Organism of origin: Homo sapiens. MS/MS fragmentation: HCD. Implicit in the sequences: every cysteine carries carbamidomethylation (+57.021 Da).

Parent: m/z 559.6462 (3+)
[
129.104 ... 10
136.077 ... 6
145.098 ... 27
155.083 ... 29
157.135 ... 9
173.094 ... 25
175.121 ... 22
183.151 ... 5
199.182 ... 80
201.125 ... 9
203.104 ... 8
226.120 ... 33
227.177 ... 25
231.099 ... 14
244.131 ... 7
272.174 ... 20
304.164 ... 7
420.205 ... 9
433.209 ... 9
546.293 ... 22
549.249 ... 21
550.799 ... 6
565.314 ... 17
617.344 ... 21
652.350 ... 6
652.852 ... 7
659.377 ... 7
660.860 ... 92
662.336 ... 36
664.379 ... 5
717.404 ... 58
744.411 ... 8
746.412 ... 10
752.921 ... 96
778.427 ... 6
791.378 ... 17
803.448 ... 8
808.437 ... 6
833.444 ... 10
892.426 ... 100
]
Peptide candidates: {"ATALSGRELNVNIYR": 0.99}
Molecular formula: C72H121N23O23 | Monoisotopic mass: 1675.9006 Da | Matched intensity: 53% | Backbone bonds with an ion: 9 of 14 | Source protein: 5-hydroxytryptamine receptor 2C (HTR2C, P28335) | Organism: Homo sapiens | Neutral mass: 1675.917 Da | Residues whose order the peaks leave open: G6-L9, N12-Y14
Matched peaks:
[
129.104 ... 10 (none)
136.077 ... 6 (Imm-Y)
145.098 ... 27 (a2)
155.083 ... 29 (b2-18)
157.135 ... 9 (none)
173.094 ... 25 (b2)
175.121 ... 22 (y1)
183.151 ... 5 (none)
199.182 ... 80 (none)
201.125 ... 9 (internal LS)
203.104 ... 8 (none)
226.120 ... 33 (b3-18)
227.177 ... 25 (none)
231.099 ... 14 (none)
244.131 ... 7 (b3)
272.174 ... 20 (none)
304.164 ... 7 (none)
420.205 ... 9 (none)
433.209 ... 9 (none)
546.293 ... 22 (none)
549.249 ... 21 (none)
550.799 ... 6 (none)
565.314 ... 17 (y4)
617.344 ... 21 (y10^2)
652.350 ... 6 (y11-17^2)
652.852 ... 7 (y11-17^2 13C)
659.377 ... 7 (none)
660.860 ... 92 (y11^2)
662.336 ... 36 (none)
664.379 ... 5 (y5)
717.404 ... 58 (y12^2)
744.411 ... 8 (y13-17^2)
746.412 ... 10 (none)
752.921 ... 96 (y13^2)
778.427 ... 6 (y6)
791.378 ... 17 (none)
803.448 ... 8 (y14^2)
808.437 ... 6 (none)
833.444 ... 10 (none)
892.426 ... 100 (none)
]